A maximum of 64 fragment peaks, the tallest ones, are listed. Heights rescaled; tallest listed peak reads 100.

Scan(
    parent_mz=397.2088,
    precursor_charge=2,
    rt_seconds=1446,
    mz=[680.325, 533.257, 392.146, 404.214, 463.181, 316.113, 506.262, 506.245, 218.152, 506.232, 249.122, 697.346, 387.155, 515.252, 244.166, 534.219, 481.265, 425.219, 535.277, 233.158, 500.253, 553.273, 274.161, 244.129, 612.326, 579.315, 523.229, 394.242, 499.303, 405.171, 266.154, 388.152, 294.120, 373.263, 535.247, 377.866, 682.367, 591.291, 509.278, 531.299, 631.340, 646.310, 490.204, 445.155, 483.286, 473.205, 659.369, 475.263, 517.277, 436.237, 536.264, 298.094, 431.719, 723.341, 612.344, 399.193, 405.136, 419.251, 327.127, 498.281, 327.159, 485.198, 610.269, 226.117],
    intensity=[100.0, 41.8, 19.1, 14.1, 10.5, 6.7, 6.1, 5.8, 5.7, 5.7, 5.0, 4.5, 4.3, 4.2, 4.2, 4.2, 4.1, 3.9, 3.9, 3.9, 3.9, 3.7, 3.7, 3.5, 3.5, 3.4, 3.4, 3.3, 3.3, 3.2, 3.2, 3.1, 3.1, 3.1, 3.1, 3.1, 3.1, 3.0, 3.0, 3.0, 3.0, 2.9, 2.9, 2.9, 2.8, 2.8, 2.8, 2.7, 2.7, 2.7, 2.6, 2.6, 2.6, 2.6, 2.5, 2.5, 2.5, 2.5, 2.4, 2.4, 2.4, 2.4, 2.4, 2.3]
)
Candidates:
  IFEDAAK	95%
PTMs: none
Precursor mass error: +1.6 ppm
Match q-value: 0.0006
Neutral mass: 792.403 Da
Marked peaks: 218.152: y2, 316.113: internal EDA, 392.146: internal FED, 404.214: y4, 463.181: internal FEDA, 515.252: y5-H2O, 533.257: y5, 680.325: y6

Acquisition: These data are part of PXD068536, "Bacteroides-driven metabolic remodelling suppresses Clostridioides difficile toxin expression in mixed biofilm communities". Biological source: Phocaeicola dorei CL02T00C15. Proteolysis: trypsin. Instrument used: timsTOF Pro.